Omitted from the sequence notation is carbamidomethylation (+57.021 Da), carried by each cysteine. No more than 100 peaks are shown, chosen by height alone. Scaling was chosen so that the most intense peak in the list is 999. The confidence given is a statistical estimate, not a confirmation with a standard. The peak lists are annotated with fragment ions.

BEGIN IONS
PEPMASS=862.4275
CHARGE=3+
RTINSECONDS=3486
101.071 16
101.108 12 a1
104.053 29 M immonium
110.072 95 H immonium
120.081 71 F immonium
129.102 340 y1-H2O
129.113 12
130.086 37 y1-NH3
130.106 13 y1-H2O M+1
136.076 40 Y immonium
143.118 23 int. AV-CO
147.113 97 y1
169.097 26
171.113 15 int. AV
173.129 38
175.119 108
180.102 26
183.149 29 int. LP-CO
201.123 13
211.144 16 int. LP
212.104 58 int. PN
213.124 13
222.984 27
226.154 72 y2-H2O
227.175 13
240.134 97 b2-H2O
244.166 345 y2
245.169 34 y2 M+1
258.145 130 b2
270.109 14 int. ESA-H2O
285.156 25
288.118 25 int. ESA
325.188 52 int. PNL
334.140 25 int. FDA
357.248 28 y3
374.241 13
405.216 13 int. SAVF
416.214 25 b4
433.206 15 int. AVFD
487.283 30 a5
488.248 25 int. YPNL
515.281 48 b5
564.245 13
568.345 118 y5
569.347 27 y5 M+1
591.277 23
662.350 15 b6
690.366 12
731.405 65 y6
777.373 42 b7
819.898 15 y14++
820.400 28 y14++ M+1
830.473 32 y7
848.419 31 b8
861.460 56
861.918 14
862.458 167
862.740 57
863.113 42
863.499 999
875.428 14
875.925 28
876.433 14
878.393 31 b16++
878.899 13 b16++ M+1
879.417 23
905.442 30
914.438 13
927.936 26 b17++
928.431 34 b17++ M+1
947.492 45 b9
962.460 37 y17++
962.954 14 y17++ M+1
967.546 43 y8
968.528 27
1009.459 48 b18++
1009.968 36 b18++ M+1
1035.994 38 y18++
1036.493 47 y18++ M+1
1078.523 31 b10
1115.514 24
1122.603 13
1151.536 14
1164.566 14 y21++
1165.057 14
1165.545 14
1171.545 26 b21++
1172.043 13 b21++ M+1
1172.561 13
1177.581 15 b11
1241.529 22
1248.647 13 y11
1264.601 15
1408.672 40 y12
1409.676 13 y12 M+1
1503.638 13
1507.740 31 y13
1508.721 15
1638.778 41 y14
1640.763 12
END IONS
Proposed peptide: KESAVFDAVMVCSGHHVYPNLPK (secure)
Modified residues: only the fixed ones
Elemental formula: C115H177N31O33S2
Monoisotopic mass: 2584.2566 Da
Precursor mass error: +1.6 ppm
Explained intensity: 59%
Precursor neutral mass: 2584.261 Da
Residues the ladder does not order: K1-E2, S3-A4, S13-H15, P19-N20

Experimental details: The sample originates from Homo sapiens. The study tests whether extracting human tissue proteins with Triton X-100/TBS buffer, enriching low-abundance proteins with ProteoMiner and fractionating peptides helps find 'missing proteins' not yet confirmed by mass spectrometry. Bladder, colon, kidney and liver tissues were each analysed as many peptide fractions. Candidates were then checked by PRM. Sample details: material: liver tissue; method: LC-MS/MS, Q Exactive HF. The protease here was trypsin. The technique used to fragment the peptides was HCD.